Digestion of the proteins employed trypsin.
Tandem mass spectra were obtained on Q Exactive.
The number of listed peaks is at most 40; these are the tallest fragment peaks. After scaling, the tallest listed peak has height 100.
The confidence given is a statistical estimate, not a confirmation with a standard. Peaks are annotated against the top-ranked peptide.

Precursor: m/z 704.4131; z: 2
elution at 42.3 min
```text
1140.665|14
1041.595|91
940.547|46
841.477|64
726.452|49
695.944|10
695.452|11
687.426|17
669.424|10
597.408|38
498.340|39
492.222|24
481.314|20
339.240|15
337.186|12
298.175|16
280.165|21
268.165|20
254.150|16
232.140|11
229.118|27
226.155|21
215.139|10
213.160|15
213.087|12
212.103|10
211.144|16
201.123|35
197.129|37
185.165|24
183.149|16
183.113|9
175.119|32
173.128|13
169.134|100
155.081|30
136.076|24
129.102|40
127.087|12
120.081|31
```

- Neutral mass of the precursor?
  It comes to 1406.812 Da, via (m/z − 1.00728) × 2.

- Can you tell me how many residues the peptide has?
  Peptide length = 13 residues.

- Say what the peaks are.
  {"175.119": "y1 +R", "498.340": "y4 +PII", "597.408": "y5 +V", "726.452": "y6 +E", "841.477": "y7 +D", "940.547": "y8 +V", "1041.595": "y9 +T", "1140.665": "y10 +V", "268.165": "b3 +LGP", "481.314": "y4-NH3", "254.150": "GPV internal", "280.165": "PVT-H2O internal", "298.175": "PVT internal"}

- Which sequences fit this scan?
  LGPVTVDEVPIIR
Certainty: 99%